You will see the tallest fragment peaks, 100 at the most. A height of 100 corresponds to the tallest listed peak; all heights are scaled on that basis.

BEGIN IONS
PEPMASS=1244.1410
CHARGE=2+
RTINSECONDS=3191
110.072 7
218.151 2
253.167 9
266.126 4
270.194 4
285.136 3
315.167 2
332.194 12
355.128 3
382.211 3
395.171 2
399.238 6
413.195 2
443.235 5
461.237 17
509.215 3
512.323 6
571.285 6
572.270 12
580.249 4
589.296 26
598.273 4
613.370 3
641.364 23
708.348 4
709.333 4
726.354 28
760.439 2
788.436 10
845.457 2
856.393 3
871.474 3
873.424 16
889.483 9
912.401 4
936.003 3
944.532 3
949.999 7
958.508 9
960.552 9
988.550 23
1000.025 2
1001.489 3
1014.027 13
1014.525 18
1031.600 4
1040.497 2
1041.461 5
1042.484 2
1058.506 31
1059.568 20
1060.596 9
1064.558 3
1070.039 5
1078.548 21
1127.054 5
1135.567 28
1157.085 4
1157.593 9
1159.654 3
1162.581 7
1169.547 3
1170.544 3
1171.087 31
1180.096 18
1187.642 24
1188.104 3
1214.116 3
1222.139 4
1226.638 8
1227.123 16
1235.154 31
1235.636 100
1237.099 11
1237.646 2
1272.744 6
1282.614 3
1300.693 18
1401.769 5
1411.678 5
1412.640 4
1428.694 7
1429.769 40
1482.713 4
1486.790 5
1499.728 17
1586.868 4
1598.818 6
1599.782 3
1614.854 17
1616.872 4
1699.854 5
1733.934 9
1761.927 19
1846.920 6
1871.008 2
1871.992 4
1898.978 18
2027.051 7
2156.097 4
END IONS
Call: IRELEFTVAQLEGQFHQENAK (prob. 99%)
Chemical formula: C110H171N31O35
Calculated monoisotopic mass: 2486.2554 Da
Mass error: +4.8 ppm
Backbone bonds with an ion: 18 of 20
Precursor neutral mass: 2486.267 Da
Order taken from the database: I1-R2, L11-E12
Identified fragments:
| m/z | ion |
|---|---|
| 110.072 | imm H |
| 218.151 | y2 |
| 253.167 | b2-17 |
| 266.126 | internal HQ |
| 270.194 | b2 |
| 285.136 | internal FH |
| 315.167 | y3-17 |
| 332.194 | y3 |
| 382.211 | b3-17 |
| 395.171 | internal HQE |
| 399.238 | b3 |
| 413.195 | internal QFH |
| 461.237 | y4 |
| 509.215 | internal HQEN |
| 512.323 | b4 |
| 571.285 | y5-18 |
| 572.270 | y5-17 |
| 589.296 | y5 |
| 613.370 | a5 |
| 641.364 | b5 |
| 708.348 | y6-18 |
| 709.333 | y6-17 |
| 726.354 | y6 |
| 760.439 | a6 |
| 788.436 | b6 |
| 856.393 | y7-17 |
| 871.474 | b7-18 |
| 873.424 | y7 |
| 889.483 | b7 |
| 949.999 | b16^2 |
| 960.552 | a8 |
| 988.550 | b8 |
| 1001.489 | y8 |
| 1014.027 | b17^2 |
| 1014.525 | b17^2+i |
| 1040.497 | y9-18 |
| 1058.506 | y9 |
| 1070.039 | b18-17^2 |
| 1078.548 | b18^2 |
| 1127.054 | b19-17^2 |
| 1135.567 | b19^2 |
| 1159.654 | a10 |
| 1162.581 | b20-17^2 |
| 1169.547 | y10-18 |
| 1170.544 | y10-18+i |
| 1171.087 | b20^2 |
| 1187.642 | b10 |
| 1235.636 | p-17^2 |
| 1282.614 | y11-18 |
| 1411.678 | y12-17 |
| 1428.694 | y12 |
| 1429.769 | b12 |
| 1482.713 | y13-17 |
| 1486.790 | b13 |
| 1499.728 | y13 |
| 1586.868 | a14 |
| 1598.818 | y14 |
| 1614.854 | b14 |
| 1699.854 | y15 |
| 1733.934 | a15 |
| 1761.927 | b15 |
| 1846.920 | y16 |
| 1898.978 | b16 |
| 2027.051 | b17 |
| 2156.097 | b18 |

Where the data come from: Species: Homo sapiens. The proteins were cleaved with trypsin. Spectra were acquired by HCD fragmentation.